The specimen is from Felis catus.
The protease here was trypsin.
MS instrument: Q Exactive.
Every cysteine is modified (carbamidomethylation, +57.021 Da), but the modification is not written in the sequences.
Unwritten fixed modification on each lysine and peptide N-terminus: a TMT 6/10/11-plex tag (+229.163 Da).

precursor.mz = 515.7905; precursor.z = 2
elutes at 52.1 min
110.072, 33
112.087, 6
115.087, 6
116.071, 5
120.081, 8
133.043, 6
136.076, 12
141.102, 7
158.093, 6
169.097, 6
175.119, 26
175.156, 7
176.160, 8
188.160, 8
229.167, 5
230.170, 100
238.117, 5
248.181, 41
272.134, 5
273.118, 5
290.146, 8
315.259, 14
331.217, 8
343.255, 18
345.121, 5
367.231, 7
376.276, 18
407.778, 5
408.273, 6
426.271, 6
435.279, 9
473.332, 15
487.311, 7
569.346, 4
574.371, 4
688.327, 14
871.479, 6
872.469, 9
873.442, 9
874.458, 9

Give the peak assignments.
230.170 (tag ion), 175.119 (y1), 343.255 (b1), 315.259 (a1), 688.327 (y6), 290.146 (y2), 158.093 (y1-NH3), 112.087 (R-NH3 immonium), 272.134 (y2-H2O), 273.118 (y2-NH3), 569.346 (b3)

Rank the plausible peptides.
IPEATN(+0.98)R (prob. 98%)

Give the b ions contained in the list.
b1 and b3.